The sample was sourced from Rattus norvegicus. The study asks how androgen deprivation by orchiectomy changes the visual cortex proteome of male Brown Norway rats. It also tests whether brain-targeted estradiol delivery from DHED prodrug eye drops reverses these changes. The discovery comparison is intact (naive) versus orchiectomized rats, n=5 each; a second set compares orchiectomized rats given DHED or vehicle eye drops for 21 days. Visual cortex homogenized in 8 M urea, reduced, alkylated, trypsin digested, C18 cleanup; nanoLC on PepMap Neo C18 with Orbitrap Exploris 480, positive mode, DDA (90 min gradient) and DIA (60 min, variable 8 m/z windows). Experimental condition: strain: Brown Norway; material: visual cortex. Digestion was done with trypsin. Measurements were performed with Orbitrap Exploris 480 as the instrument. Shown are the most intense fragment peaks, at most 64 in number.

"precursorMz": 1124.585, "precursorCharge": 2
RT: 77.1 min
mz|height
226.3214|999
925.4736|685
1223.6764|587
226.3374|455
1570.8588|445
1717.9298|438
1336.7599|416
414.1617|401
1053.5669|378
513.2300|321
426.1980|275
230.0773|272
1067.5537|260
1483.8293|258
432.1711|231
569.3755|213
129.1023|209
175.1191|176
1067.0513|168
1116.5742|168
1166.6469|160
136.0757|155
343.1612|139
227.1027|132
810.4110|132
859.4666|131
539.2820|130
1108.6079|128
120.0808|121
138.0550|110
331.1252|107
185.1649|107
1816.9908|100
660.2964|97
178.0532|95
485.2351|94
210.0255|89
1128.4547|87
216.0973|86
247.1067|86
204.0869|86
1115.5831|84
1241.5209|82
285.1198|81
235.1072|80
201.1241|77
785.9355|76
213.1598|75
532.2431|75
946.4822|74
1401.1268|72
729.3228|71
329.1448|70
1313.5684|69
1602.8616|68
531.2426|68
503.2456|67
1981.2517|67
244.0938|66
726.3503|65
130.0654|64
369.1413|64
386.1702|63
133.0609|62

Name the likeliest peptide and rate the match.
ESNTVFSFLGLKPRPASTAEP
Assignment confidence: 99%

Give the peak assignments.
m/z 925.47: y9
m/z 1223.68: y12
m/z 1570.86: y15
m/z 1717.93: y16
m/z 1336.76: y13
m/z 414.16: b4-H2O
m/z 1053.57: y10
m/z 513.23: b5-H2O
m/z 1067.55: b20^2 M+1
m/z 1483.83: y14
m/z 432.17: b4
m/z 1067.05: b20^2
m/z 1166.65: y11
m/z 227.10: y2-H2O
m/z 810.41: y8-H2O
m/z 859.47: y16^2
m/z 120.08: Imm-F
m/z 331.13: b3
m/z 1816.99: y17
m/z 660.30: b6-H2O
m/z 216.10: NT internal
m/z 1115.58: prec-H2O^2
m/z 235.11: FS internal
m/z 201.12: TV internal
m/z 785.94: y15^2
m/z 531.24: b5
m/z 503.25: a5

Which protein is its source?
SH3 domain-binding glutamic acid-rich-like protein (Sh3bgrl2, A0ABK0LU28), residues 87 to 107.